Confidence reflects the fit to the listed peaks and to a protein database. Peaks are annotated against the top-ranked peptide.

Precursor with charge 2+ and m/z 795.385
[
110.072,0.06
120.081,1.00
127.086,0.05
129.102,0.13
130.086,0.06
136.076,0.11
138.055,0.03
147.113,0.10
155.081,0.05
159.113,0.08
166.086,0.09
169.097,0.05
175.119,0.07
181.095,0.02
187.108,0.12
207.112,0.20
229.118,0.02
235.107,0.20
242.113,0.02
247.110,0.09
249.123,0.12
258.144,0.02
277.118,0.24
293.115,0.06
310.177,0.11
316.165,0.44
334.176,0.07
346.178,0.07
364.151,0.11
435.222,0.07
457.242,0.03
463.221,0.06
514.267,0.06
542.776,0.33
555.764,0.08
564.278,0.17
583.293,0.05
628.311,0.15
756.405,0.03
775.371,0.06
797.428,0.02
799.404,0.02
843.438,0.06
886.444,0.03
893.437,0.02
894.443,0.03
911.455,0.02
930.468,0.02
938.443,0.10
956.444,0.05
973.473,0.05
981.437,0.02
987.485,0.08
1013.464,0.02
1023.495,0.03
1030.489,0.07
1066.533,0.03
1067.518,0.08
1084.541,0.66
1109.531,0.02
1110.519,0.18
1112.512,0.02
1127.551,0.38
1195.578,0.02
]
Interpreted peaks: 147.113 (y1 +K), 310.177 (y2 +Y), 457.242 (y3 +F), 514.267 (y4 +G), 628.311 (y5 +N), 799.404 (y6 +K(carb)), 886.444 (y7 +S), 973.473 (y8 +S), 1030.489 (y9 +G), 1127.551 (y10 +P), 564.278 (y10^2), 187.108 (b2 +VS), 334.176 (b3 +F), 463.221 (b4 +E), 129.102 (y1-H2O), 130.086 (y1-NH3), 956.444 (y8-NH3), 1013.464 (y9-NH3), 1109.531 (y10-H2O), 1110.519 (y10-NH3), 555.764 (y10-NH3^2), 169.097 (b2-H2O), 316.165 (b3-H2O), 159.113 (a2), 435.222 (a4), 127.086 (int(PG-CO)), 155.081 (int(PG)), 207.112 (int(SF-CO)), 235.107 (int(SF)), 242.113 (int(PGS)), 249.123 (int(FE-CO)), 277.118 (int(FE)), 364.151 (int(SFE)), 120.081 (Imm-F), 136.076 (Imm-Y)
Candidate peptides:
* VSFEPGSSK(carb)NGFYK, 85%
Molecular formula: C72H104N18O23 | Theoretical neutral mass: 1588.7522 Da | Share of listed intensity explained: 68% | Cleavages seen: 12 of 13 | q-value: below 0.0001 | Source protein: Macroglobulin domain-containing protein (DPMN_128610, A0A9D4JVX0) | Position in protein: 28-41 | Organism: Dreissena polymorpha | Neutral mass: 1588.755 Da | Order taken from the database: V1-S2

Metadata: The sample was prepared from Dreissena polymorpha. Digestion enzyme: trypsin. Mass spectrometer: Q Exactive HF.